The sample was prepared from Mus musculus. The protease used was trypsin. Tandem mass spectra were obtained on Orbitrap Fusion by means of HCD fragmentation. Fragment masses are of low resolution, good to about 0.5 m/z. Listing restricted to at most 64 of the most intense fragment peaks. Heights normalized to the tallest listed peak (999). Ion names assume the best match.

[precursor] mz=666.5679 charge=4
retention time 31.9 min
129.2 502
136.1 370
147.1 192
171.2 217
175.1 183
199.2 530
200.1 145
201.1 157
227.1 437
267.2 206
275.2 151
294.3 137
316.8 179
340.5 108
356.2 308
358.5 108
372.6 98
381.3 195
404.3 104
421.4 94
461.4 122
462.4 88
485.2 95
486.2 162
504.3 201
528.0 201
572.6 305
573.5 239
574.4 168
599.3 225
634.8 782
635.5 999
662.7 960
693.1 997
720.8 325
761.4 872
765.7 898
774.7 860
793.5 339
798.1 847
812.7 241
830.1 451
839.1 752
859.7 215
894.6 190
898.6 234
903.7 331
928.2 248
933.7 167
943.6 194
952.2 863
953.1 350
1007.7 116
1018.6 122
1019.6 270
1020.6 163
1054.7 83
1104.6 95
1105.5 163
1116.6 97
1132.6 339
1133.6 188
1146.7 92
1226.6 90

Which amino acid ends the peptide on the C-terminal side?
That is lysine (K).

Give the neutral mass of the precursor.
Result 2662.242 Da; calc: (m/z − 1.00728) × 4.

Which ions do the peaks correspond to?
147.1: y_1; 275.2: y_2; 461.4: y_4; 1054.7: y_9; 528.0: y_9++; 1226.6: y_11; 693.1: y_13++; 774.7: y_14++; 839.1: y_15++; 903.7: y_16++; 952.2: y_17++; 720.8: y_19+++; 504.3: b_4; 316.8: b_5++; 761.4: b_6; 381.3: b_6++; 1116.6: b_9; 129.2: y_1-H2O; 356.2: y_3-H2O; 894.6: y_16-H2O++; 1007.7: y_18-H2O++; 486.2: b_4-H2O; 136.1: immonium Y

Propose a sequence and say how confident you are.
- M(ox)KDLQEPEEYSAGDLDHDLSVKK	0.99

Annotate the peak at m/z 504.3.
Ion b_4 is the peak at m/z 504.3: the first 4 residues (MKDL), charge 1+.

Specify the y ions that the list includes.
y1, y2, y4, y9, y11, y13, y14, y15, y16, y17 and y19.

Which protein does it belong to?
Protein Shroom2 (Shroom2, A2ALU4), residues 1280 to 1302.

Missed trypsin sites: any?
2 left uncut: after K2 and K22.